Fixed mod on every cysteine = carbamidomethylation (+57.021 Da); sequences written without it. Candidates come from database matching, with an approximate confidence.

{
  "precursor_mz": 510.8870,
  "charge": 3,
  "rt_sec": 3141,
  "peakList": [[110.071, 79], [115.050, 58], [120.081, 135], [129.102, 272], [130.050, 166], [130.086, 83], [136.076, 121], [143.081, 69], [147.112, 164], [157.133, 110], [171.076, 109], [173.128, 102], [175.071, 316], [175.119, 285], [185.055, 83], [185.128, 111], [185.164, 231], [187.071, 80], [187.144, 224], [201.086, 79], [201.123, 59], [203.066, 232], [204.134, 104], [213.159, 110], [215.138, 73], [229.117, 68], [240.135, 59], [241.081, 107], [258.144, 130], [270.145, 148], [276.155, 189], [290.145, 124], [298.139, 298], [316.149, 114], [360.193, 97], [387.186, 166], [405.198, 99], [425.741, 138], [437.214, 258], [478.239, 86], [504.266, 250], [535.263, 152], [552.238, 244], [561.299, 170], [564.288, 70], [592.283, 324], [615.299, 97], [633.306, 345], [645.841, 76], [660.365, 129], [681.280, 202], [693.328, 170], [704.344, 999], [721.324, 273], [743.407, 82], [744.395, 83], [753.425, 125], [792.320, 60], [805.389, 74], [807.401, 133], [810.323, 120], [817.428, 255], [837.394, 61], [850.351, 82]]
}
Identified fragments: F immonium (120.081) | y1 (175.119) | y2 (290.145) | y3 (437.214) | b4 (478.239) | b5 (535.263) | y4 (552.238) | a6 (564.288) | b6 (592.283) | y5 (681.280) | a7 (693.328) | b7 (721.324) | y6-H2O (792.320) | y6 (810.323)
Putative IDs:
1) RFSSGGEEEDFDR: almost certain, 99%
Modified residues: none
Error: +0.6 ppm
Share of listed intensity explained: 25%
Cleavages seen: 9 of 12
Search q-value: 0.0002
Protein match: Actin-binding LIM protein 3 (Ablim3, Q69ZX8)
Neutral mass: 1529.639 Da
Order not shown by the fragments: R1-S4

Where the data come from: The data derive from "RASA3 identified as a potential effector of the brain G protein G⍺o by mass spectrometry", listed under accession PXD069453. The biological source of the sample is Mus musculus. Sample details: material: whole brain lysate immunoprecipitate; treatment: anti-Gαo IP, GTPγS; dose: 100 µM nucleotide; extract: gel plug in-gel tryptic digest. Protein cleavage by trypsin. Instrument | Q Exactive Plus.